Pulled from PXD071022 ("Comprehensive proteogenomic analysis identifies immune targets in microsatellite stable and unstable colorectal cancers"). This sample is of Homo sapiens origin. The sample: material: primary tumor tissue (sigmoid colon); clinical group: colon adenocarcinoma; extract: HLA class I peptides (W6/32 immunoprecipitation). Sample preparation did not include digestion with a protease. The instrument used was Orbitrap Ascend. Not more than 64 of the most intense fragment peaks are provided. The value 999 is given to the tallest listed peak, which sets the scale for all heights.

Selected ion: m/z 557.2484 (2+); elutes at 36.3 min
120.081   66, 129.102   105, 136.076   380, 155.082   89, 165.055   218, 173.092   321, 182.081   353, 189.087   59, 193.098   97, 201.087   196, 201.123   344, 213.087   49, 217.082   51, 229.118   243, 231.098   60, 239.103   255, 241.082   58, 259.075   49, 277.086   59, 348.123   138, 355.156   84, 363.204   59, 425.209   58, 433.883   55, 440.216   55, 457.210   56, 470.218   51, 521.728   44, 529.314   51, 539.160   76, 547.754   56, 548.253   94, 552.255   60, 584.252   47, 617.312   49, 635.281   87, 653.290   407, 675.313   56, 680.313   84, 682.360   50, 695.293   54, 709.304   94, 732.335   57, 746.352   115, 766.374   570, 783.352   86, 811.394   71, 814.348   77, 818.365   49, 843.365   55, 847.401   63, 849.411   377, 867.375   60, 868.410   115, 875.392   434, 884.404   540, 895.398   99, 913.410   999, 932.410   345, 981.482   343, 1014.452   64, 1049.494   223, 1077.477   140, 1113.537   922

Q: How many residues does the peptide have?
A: Length: 9 residues.

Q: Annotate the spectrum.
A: 182.081 = y(1) +Y, 239.103 = y(2) +G, 653.290 = y(5) +REE, 766.374 = y(6) +I, 913.410 = y(7) +M[+15.9949], 457.210 = y(7) 2+, 521.728 = y(8) 2+ +E, 201.087 = b(2) +AE, 348.123 = b(3) +M[+15.9949], 617.312 = b(5) +IR, 746.352 = b(6) +E, 875.392 = b(7) +E, 932.410 = b(8) +G, 635.281 = y(5)-H2O, 849.411 = y(7)-CH4SO, 895.398 = y(7)-H2O, 425.209 = y(7)-CH4SO 2+, 811.394 = b(7)-CH4SO, 173.092 = a(2), 847.401 = a(7), 259.075 = EM[+15.9949]-H2O internal, 277.086 = EM[+15.9949] internal, 136.076 = immonium Y

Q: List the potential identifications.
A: AEM[+15.9949]IREEGY [99%]

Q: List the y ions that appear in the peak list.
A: y1, y2, y5, y6, y7 and y8.

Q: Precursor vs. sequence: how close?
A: Calculated m/z 557.2477 implies an error of +1.3 ppm.